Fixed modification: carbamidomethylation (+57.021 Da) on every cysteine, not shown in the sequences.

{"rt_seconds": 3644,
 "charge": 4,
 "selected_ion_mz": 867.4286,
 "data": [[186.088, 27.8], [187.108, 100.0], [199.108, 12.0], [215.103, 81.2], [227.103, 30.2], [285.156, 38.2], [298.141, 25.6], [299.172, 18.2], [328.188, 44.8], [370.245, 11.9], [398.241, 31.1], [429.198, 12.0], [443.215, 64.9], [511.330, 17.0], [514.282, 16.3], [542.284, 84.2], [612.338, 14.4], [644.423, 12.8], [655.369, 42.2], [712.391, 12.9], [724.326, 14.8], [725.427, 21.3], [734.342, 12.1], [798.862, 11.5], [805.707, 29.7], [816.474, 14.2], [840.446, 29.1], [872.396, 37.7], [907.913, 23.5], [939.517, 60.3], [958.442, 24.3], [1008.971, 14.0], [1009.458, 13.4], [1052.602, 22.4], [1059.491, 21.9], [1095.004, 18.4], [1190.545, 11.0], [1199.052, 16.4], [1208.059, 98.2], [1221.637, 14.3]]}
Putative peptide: DVLDVIGQVLPEATTTAFEYEDEDGDRITVR [firm, 99%]
Modifications: none
Elemental formula: C150H236N38O56
Theoretical neutral mass: 3465.6787 Da
Precursor mass error: +1.9 ppm
Matched intensity: 88%
Neutral mass: 3465.685 Da
Stretches of unproven order: D1-V2, P11-E12, Y20-D24, G25-D26, R27-R31
Annotated peaks: 186.09 int. GQ, 187.11 a2, 199.11 int. PE-CO, 215.10 b2, 227.10 int. PE, 285.16 int. GQV, 298.14 int. PEA, 299.17 int. IGQ, 328.19 b3, 398.24 int. VIGQ, 443.22 b4, 542.28 b5, 644.42 y5, 655.37 b6, 712.39 b7, 734.34 y12^2, 798.86 y13^2, 805.71 y21^3, 816.47 y7, 840.45 b8, 872.40 y14^2, 907.91 y15^2, 939.52 b9, 958.44 y16^2, 1008.97 y17^2, 1052.60 b10, 1059.49 y18^2, 1095.00 y19^2, 1199.05 y21-H2O^2, 1208.06 y21^2

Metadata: Taxonomy: Homo sapiens. Enzymatic digestion was performed using trypsin. Note that fragmentation was by HCD.